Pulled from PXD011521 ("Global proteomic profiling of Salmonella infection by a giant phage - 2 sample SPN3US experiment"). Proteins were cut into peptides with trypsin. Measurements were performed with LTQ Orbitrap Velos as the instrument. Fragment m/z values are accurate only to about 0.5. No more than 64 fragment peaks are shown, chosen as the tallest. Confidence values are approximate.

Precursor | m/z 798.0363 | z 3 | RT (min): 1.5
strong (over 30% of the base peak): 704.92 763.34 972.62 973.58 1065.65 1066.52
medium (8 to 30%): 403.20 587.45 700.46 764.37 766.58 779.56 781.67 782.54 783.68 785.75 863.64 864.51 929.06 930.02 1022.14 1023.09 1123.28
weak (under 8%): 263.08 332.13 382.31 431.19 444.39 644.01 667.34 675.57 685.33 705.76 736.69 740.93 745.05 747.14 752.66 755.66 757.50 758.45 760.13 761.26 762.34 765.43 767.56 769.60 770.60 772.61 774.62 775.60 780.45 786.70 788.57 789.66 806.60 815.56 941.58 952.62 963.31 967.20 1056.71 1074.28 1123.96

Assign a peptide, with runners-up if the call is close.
{"FDSVSMYYLLHC(+57.02)LPGEMTTK": "confident"}

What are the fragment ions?
m/z 263.08: b2+
m/z 431.19: b4-H2O+
m/z 587.45: y10++
m/z 644.01: y11++
m/z 667.34: b6+
m/z 700.46: y12++
m/z 704.92: y18-H2O+++
m/z 763.34: y7+
m/z 764.37: y7+ M+1
m/z 781.67: y13++
m/z 815.56: b13++
m/z 863.64: y14++
m/z 929.06: y15++
m/z 972.62: y16++
m/z 1022.14: y17++
m/z 1065.65: y18++
m/z 1123.28: y19++

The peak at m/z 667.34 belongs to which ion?
Identity of m/z 667.34: b6+ - the first 6 residues (FDSVSM), charge 1+.

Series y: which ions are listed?
y7, y10, y11, y12, y13, y14, y15, y16, y17, y18 and y19.

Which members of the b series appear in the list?
b2, b6 and b13.

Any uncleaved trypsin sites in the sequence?
Count: 0.